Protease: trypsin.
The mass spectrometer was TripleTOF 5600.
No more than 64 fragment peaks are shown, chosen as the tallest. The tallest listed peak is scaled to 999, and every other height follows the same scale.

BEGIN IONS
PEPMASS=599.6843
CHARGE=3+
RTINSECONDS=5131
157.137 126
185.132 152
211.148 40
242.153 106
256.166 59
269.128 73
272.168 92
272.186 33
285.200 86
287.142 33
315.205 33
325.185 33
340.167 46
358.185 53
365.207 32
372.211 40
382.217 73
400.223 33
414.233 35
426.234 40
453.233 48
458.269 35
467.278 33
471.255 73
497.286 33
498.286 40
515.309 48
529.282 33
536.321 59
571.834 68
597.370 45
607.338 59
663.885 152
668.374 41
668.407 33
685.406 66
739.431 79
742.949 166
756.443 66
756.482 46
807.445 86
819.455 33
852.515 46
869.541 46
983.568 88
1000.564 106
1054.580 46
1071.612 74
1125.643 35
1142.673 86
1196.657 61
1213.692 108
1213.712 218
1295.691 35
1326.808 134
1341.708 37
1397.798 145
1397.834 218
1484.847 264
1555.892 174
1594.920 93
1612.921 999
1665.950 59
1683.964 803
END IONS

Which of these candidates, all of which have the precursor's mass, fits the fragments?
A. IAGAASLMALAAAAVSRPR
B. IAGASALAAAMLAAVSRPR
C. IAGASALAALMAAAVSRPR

Which one? B, IAGASALAAAMLAAVSRPR.

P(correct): 0.99
What each peak is:
y2	272.168
y4	515.309
y6	685.406
y7	756.443
y8	869.541
y9	1000.564
y10	1071.612
y10^2	536.321
y11	1142.673
y11^2	571.834
y12	1213.692
y12^2	607.338
y13^2	663.885
y14	1397.798
y15	1484.847
y16	1555.892
y17	1612.921
y18	1683.964
b2	185.132
b3	242.153
b5	400.223
b6	471.255
y4-H2O	497.286
y4-NH3	498.286
y6-NH3	668.374
y7-NH3	739.431
y8-NH3	852.515
y9-NH3	983.568
y10-NH3	1054.580
y11-NH3	1125.643
y12-NH3	1196.657
y17-H2O	1594.920
y18-H2O	1665.950
b5-H2O	382.217
a2	157.137
int. ALA	256.166